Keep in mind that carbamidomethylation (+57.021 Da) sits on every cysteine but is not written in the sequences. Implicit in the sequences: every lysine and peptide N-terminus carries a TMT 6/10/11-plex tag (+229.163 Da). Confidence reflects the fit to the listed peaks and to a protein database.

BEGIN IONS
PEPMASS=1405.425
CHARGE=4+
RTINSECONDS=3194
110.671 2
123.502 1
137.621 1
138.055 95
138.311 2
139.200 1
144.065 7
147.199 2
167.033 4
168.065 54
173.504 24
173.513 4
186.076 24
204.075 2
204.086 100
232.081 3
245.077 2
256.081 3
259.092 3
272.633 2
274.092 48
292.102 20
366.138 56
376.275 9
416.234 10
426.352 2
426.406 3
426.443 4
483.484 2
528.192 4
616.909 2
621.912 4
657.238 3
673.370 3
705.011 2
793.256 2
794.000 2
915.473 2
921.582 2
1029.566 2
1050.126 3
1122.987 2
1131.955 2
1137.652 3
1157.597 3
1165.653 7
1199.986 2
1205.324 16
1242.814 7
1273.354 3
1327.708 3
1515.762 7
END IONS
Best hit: not identified

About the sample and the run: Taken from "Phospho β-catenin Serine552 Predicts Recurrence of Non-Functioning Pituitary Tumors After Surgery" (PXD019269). Taxonomy: Homo sapiens. Sample details: material: pituitary tumour tissue; clinical group: non-functioning pituitary tumour; extract: TiO2 phosphopeptide enrichment; tmt channels: non-invasive/non-recurrent (126), invasive (127, 129), recurrent (130); fraction: bRPLC fraction 11. Peptides were generated by digestion with trypsin. The measurements used LTQ Orbitrap as the mass spectrometer and HCD for fragmentation.